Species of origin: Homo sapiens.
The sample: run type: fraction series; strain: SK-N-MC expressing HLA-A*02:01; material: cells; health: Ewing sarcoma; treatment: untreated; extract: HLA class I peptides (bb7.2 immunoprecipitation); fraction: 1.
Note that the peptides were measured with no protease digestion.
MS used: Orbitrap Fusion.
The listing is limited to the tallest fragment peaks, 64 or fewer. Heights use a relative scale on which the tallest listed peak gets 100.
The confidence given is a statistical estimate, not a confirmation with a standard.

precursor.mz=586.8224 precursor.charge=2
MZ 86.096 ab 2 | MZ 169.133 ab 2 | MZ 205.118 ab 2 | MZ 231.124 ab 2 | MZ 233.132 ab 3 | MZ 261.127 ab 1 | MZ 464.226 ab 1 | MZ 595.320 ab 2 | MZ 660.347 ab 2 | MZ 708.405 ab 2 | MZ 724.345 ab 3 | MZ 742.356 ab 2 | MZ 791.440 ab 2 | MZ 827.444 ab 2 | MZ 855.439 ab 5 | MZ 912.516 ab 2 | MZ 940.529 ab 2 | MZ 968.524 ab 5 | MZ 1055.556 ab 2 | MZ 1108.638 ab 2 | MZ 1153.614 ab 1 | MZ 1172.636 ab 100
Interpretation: M(ox)LSEKHLISV
Confidence: 0.99
PTMs: oxidation on M1
Calculated monoisotopic mass: 1171.6271 Da
Precursor error: +2.7 ppm
Cleavages seen: 5 of 9
From protein: SH3KBP1-binding protein 1 (SHKBP1, Q8TBC3)
Location: 437-446
Protein's organism: Homo sapiens
Stretches of unproven order: M1-L2, S3-H6
Explained peaks:
imm. L/I: 86.096
y2: 205.118
a2: 233.132
b2: 261.127
b6-H2O: 724.345
b6: 742.356
b7-CH4SO: 791.440
a7: 827.444
b7: 855.439
y8: 912.516
a8: 940.529
b8: 968.524
b9: 1055.556
parent: 1172.636